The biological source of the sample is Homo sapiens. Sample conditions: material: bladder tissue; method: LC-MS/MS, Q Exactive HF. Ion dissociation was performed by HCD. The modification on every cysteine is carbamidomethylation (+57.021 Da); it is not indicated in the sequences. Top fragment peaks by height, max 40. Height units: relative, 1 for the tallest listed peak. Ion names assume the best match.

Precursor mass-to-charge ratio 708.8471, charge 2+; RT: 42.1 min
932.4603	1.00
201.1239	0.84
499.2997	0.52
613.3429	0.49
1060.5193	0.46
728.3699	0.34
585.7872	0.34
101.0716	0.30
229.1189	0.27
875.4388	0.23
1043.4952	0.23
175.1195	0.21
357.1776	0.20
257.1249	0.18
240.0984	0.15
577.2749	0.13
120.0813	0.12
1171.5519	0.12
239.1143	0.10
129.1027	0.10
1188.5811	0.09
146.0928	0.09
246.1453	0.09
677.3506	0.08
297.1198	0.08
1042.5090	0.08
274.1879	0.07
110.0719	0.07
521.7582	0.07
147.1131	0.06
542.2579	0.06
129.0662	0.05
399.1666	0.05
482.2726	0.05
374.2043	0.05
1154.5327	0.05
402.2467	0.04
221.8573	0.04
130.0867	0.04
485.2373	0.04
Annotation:
175.1195,y1
274.1879,y2
402.2467,y3
499.2997,y4
613.3429,y5
728.3699,y6
875.4388,y7
932.4603,y8
1060.5193,y9
1188.5811,y10
229.1189,b2
357.1776,b3
485.2373,b4
542.2579,b5
482.2726,y4-NH3
1042.5090,y9-H2O
1043.4952,y9-NH3
521.7582,y9-H2O²⁺
1171.5519,y10-NH3
585.7872,y10-H2O²⁺
201.1239,a2
257.1249,int. QQ
101.0716,immonium Q
120.0813,immonium F
Best match: DIQQGFDNPQVR
Posterior probability: 99%
PTMs: none; Molecular formula: C60H93N19O21; Monoisotopic mass: 1415.6793 Da; Bonds covered: 10 of 11; Source protein: Sterol-4-alpha-carboxylate 3-dehydrogenase, decarboxylating (NSDHL, Q15738)